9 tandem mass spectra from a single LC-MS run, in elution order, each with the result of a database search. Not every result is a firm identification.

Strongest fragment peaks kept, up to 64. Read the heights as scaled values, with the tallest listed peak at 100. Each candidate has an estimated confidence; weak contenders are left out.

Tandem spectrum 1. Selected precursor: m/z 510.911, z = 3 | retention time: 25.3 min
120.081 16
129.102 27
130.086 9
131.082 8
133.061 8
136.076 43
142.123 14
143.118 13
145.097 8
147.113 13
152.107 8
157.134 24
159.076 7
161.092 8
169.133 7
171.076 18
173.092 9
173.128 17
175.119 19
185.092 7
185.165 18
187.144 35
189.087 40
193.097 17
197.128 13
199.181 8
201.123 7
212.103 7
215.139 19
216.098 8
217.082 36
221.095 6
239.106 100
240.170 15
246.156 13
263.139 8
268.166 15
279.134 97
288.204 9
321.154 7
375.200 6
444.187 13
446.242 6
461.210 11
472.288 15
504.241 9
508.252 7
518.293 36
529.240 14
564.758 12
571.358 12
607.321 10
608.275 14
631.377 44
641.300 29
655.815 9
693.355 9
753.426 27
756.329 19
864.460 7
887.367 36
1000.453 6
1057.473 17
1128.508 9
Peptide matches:
1. LTTSAGIMDHEEAR (prob. 0.99)
Backbone bonds with an ion: 12 of 13
Assignments: 175.119 (y1+), 187.144 (a2+), 197.128 (b2-H2O+), 215.139 (b2+), 216.098 (int SAG), 246.156 (y2+), 321.154 (y5++), 375.200 (y3+), 444.187 (y7++), 504.241 (y4+), 529.240 (y9++), 564.758 (y10++), 608.275 (y11++), 641.300 (y5+), 756.329 (y6+), 887.367 (y7+), 1000.453 (y8+), 1057.473 (y9+), 1128.508 (y10+)

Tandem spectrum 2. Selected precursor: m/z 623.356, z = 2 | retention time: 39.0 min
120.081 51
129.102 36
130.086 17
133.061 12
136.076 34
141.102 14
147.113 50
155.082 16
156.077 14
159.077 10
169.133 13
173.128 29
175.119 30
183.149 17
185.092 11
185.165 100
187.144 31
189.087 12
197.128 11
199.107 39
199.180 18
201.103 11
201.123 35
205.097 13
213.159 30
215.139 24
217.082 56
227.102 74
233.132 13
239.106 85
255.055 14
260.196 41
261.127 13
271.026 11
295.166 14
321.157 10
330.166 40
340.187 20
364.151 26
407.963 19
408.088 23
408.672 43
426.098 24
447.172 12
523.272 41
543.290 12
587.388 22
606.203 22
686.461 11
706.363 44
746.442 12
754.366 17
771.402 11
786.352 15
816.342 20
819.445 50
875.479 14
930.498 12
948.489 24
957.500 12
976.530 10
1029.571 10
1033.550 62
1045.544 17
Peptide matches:
1. VLGTEAQSSLLK (prob. 0.99)
Backbone bonds with an ion: 6 of 11
Assignments: 129.102 (y1-H2O+), 130.086 (y1-NH3+), 147.113 (y1+), 185.165 (a2+), 213.159 (b2+), 260.196 (y2+), 746.442 (y7+), 875.479 (y8+), 976.530 (y9+), 1033.550 (y10+)

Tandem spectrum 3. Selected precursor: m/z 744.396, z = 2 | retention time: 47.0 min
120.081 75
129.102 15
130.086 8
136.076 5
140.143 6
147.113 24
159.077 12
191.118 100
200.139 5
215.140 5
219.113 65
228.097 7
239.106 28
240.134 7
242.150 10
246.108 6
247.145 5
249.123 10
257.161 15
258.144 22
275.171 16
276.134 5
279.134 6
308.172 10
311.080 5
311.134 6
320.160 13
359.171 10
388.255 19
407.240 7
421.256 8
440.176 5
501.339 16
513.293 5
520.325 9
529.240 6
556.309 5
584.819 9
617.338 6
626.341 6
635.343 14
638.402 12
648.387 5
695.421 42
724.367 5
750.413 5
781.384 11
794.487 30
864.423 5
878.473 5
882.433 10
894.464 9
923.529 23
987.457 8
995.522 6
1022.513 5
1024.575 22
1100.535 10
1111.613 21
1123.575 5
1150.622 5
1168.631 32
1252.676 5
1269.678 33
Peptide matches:
1. AFTGSTEVGHLIQK (prob. 0.99)
Backbone bonds with an ion: 12 of 13
Assignments: 120.081 (imm(F)), 129.102 (y1-H2O+), 130.086 (y1-NH3+), 147.113 (y1+), 159.077 (int TG), 191.118 (a2+), 219.113 (b2+), 228.097 (int TGS-H2O), 242.150 (int IQ), 246.108 (int TGS), 249.123 (int FT), 257.161 (y2-H2O+), 258.144 (y2-NH3+), 275.171 (y2+), 308.172 (int GHL), 320.160 (b3+), 359.171 (b4-H2O+), 388.255 (y3+), 407.240 (int VGHL), 421.256 (int GHLI), 501.339 (y4+), 556.309 (y10++), 584.819 (y11++), 626.341 (y12-H2O++), 635.343 (y12++), 638.402 (y5+), 695.421 (y6+), 794.487 (y7+), 923.529 (y8+), 987.457 (b10+), 1024.575 (y9+), 1100.535 (b11+), 1111.613 (y10+), 1150.622 (y11-H2O+), 1168.631 (y11+), 1269.678 (y12+)

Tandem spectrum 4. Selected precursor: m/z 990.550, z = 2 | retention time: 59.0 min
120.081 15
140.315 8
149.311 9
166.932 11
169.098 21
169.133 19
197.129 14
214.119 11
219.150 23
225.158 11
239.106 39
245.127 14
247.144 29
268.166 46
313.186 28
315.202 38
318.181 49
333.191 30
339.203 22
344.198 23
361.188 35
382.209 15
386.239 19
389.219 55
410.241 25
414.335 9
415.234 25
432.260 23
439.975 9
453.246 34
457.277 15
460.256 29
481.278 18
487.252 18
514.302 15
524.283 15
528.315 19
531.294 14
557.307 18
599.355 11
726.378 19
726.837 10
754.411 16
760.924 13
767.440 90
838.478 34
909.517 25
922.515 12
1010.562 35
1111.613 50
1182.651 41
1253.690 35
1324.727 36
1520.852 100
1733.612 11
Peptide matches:
1. FVAAAPVAAATTAAPAAAAAPAK (prob. 0.99)
Backbone bonds with an ion: 18 of 22
Assignments: 120.081 (imm(F)), 169.098 (int AP), 169.133 (int PV-CO), 197.129 (int PV), 214.119 (int AAA), 219.150 (a2+), 247.144 (b2+), 268.166 (int APV), 313.186 (int VAAA), 315.202 (y3+), 318.181 (b3+), 339.203 (int AAPV), 382.209 (int PAAAA), 386.239 (y4+), 389.219 (b4+), 410.241 (int PVAAA), 432.260 (a5+), 453.246 (int PAAAAA), 457.277 (y5+), 460.256 (b5+), 528.315 (y6+), 557.307 (b6+), 599.355 (y7+), 760.924 (y18++), 767.440 (y9+), 838.478 (y10+), 909.517 (y11+), 1010.562 (y12+), 1111.613 (y13+), 1182.651 (y14+), 1253.690 (y15+), 1324.727 (y16+), 1520.852 (y18+)

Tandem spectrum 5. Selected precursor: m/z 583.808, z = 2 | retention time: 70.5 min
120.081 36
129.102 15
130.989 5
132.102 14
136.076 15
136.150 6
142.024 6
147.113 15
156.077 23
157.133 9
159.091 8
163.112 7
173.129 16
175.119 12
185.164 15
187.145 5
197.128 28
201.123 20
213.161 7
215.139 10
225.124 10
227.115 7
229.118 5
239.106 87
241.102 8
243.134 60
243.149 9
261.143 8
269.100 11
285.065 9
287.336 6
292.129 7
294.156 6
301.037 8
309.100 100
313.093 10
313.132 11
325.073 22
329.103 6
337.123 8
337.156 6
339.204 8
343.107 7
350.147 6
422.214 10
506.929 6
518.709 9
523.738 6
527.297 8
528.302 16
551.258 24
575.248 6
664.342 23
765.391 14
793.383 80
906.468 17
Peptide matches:
1. HGVQELEIEL (prob. 0.99)
Backbone bonds with an ion: 7 of 9
Assignments: 132.102 (y1+), 243.134 (y2-H2O+), 261.143 (y2+), 294.156 (b3+), 422.214 (b4+), 551.258 (b5+), 664.342 (b6+), 765.391 (a7+), 793.383 (b7+), 906.468 (b8+)

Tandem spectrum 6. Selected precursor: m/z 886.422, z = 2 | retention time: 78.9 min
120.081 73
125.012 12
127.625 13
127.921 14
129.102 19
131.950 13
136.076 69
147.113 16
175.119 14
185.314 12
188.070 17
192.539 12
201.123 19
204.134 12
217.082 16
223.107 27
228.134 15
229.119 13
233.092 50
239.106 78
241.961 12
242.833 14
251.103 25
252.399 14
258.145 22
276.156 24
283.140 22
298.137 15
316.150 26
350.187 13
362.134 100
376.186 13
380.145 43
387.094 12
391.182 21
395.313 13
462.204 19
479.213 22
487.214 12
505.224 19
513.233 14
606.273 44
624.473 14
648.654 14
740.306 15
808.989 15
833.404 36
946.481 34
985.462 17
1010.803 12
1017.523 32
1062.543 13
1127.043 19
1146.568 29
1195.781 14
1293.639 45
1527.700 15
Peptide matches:
1. YSEVFEAINITNN(deam)EK (prob. 0.98)
Backbone bonds with an ion: 12 of 14
Assignments: 120.081 (imm(F)), 129.102 (y1-H2O+), 136.076 (imm(Y)), 147.113 (y1+), 201.123 (int EV-CO), 217.082 (int SE), 223.107 (a2+), 228.134 (int IN), 229.119 (int EV), 233.092 (b2-H2O+), 251.103 (b2+), 258.145 (y2-H2O+), 276.156 (y2+), 298.137 (int SEV-H2O), 316.150 (int SEV), 362.134 (b3-H2O+), 376.186 (int EVF), 380.145 (b3+), 391.182 (y3+), 479.213 (b4+), 487.214 (y4-H2O+), 505.224 (y4+), 606.273 (y5+), 833.404 (y7+), 946.481 (y8+), 1017.523 (y9+), 1146.568 (y10+), 1293.639 (y11+)

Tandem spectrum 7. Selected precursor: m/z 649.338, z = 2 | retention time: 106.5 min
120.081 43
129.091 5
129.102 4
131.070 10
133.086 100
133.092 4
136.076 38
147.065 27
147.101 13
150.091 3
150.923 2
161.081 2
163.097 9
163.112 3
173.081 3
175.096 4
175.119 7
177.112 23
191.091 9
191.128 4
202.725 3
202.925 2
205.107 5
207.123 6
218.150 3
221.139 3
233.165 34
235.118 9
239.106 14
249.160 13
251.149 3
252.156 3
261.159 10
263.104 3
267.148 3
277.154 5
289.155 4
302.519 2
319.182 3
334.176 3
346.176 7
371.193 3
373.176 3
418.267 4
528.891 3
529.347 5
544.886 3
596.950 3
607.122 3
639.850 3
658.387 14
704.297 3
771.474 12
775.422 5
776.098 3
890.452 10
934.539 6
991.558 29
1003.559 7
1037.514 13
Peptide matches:
1. LFFDELDSIAK (prob. 0.85)
Backbone bonds with an ion: 6 of 10
Assignments: 120.081 (imm(F)), 129.102 (y1-H2O+), 218.150 (y2+), 233.165 (a2+), 261.159 (b2+), 267.148 (y5++), 418.267 (y4+), 775.422 (y7+), 890.452 (y8+), 1037.514 (y9+)

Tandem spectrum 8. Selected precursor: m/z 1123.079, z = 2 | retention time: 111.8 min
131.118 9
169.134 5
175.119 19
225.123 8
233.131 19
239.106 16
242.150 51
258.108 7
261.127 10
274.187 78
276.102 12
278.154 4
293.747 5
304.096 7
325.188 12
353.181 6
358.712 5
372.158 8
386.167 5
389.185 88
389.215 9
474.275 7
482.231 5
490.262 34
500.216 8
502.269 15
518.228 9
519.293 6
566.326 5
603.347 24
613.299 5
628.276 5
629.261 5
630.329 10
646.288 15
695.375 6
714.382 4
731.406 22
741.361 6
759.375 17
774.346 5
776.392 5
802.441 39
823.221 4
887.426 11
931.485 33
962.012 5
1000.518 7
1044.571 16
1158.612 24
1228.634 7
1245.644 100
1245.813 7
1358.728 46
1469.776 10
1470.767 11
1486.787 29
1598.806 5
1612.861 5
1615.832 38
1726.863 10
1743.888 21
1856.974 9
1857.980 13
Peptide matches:
1. LQM(ox)IQEQISNLEAQITDVR (prob. 0.99)
Backbone bonds with an ion: 17 of 18
Assignments: 175.119 (y1+), 225.123 (b2-NH3+), 233.131 (int M(ox)I-CO), 242.150 (b2+), 258.108 (int QE), 261.127 (int M(ox)I), 274.187 (y2+), 276.102 (int QM(ox)), 325.188 (b3-CH4SO+), 372.158 (b3-NH3+), 386.167 (int QEQ), 389.185 (b3+), 389.215 (y3+), 474.275 (a4+), 490.262 (y4+), 502.269 (b4+), 518.228 (int M(ox)IQE), 566.326 (b5-CH4SO+), 603.347 (y5+), 613.299 (b5-NH3+), 630.329 (b5+), 695.375 (b6-CH4SO+), 714.382 (y6-NH3+), 731.406 (y6+), 741.361 (b6-H2O+), 759.375 (b6+), 802.441 (y7+), 887.426 (b7+), 931.485 (y8+), 1000.518 (b8+), 1044.571 (y9+), 1158.612 (y10+), 1245.644 (y11+), 1358.728 (y12+), 1486.787 (y13+), 1598.806 (y14-NH3+), 1615.832 (y14+), 1726.863 (y15-NH3+), 1743.888 (y15+)

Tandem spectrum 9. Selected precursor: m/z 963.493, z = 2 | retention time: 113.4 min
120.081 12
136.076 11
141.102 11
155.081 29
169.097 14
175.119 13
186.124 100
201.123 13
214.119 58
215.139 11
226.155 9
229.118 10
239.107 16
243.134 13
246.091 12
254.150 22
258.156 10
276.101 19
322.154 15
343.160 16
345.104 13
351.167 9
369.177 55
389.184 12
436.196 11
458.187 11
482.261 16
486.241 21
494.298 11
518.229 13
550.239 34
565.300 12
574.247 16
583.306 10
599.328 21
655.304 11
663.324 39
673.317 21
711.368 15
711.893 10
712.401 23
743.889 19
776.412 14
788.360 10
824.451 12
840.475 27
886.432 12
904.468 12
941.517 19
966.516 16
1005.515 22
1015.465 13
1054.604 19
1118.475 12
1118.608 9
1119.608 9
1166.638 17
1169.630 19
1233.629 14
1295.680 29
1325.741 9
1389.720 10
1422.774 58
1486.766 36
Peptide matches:
1. LEM(ox)QIESLTEELAYLK (prob. 0.80)
Assignments: 136.076 (imm(Y)), 215.139 (a2+), 243.134 (b2+), 494.298 (y4+), 518.229 (b4+), 966.516 (y8+), 1166.638 (y10+), 1295.680 (y11+)

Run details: Sample species: Homo sapiens. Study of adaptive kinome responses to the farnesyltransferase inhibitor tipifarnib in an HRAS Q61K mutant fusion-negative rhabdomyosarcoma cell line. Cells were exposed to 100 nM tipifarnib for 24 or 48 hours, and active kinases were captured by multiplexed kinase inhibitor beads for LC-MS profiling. Conditions of this sample: strain: SMS-CTR; material: rhabdomyosarcoma cell line; genotype: HRAS Q61K mutant; extract: multiplexed kinase inhibitor bead enrichment. Digestion of the proteins employed trypsin. Spectra were recorded on Q Exactive HF using HCD fragmentation.